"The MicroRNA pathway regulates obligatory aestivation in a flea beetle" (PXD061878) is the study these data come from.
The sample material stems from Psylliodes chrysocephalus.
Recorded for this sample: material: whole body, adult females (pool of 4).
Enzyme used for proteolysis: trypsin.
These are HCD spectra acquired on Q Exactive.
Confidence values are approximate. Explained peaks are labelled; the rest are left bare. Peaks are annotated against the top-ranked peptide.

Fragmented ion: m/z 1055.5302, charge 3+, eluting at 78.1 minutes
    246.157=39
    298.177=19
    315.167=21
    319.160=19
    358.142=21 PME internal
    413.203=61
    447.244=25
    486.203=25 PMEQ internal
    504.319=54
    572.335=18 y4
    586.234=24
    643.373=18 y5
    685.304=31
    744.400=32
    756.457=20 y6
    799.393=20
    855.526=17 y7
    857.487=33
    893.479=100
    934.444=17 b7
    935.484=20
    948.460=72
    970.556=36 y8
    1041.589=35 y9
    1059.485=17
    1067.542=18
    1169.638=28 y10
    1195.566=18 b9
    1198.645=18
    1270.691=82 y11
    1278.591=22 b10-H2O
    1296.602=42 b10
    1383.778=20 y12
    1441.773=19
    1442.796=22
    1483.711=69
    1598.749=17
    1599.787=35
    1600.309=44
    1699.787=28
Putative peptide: LFQH(cam)STYFNTPMEQITQADVLAHLFR - outside chance, 15%; else (cam)-LFQHSTYFNTPMEQITQADVLAHLFR - outside chance, 10%; else anything else - favoured, 75%
The fragments leave the site open.
Precursor neutral mass: 3163.569 Da